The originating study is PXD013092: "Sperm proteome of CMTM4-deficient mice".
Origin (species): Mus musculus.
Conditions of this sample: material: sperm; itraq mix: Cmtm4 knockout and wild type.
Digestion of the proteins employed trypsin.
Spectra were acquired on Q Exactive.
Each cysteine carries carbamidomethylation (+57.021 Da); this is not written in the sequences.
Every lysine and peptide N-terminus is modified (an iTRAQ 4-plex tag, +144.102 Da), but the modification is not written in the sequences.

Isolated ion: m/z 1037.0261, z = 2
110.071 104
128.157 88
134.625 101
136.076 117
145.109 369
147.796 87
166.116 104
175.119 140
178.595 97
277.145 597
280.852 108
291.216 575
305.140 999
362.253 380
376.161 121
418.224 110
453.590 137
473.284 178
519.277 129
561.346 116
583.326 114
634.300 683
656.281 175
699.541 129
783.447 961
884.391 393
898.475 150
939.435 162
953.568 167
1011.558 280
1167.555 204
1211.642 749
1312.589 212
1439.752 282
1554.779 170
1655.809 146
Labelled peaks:
| m/z | ion |
|---|---|
| 291.22 | y1 +K |
| 362.25 | y2 +A |
| 561.35 | y4 +AQ |
| 898.48 | y7 +D(na)SL |
| 1011.56 | y8 +I |
| 1211.64 | y10 +AE |
| 1439.75 | y12 +LD |
| 1554.78 | y13 +D |
| 1655.81 | y14 +T |
| 305.14 | b1 +C |
| 418.22 | b2 +L |
| 519.28 | b3 +T |
| 634.30 | b4 +D |
| 1312.59 | b10 |
| 473.28 | y3-NH3 |
| 277.15 | a1 |
| 145.11 | tag ion |
Best hit: CLTDLDAEIDSLAQAK + a sodium ion in place of a proton (+21.982 Da) (site open) (fairly confident, 90%)
Protein match: Tektin-2 (Tekt2, Q922G7); Measured neutral mass: 2072.038 Da